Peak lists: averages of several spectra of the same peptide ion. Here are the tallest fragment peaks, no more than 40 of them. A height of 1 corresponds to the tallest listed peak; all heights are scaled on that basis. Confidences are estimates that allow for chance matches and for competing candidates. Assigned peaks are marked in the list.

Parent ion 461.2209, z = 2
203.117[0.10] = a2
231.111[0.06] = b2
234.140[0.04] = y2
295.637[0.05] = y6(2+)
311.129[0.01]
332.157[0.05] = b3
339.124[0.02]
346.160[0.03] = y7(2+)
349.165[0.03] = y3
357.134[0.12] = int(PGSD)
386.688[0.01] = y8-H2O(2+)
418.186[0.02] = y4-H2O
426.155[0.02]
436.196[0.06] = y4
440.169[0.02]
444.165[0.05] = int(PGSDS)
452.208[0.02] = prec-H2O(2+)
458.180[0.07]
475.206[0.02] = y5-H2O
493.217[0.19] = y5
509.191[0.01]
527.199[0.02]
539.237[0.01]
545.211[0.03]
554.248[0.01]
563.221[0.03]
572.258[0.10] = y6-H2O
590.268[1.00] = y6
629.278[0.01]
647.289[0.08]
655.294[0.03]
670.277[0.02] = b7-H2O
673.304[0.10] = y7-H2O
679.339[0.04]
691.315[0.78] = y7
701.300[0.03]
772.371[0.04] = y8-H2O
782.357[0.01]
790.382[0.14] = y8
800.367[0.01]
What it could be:
- MVTPGSDSK	confident
Theoretical neutral mass: 920.4273 Da | Share of listed intensity explained: 87% | Protein match: Fructose-bisphosphate aldolase, cytoplasmic isozyme (P08440) | Residues: 228-236

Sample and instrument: Sampled organism(s): Zea mays. The data were collected using CID fragmentation.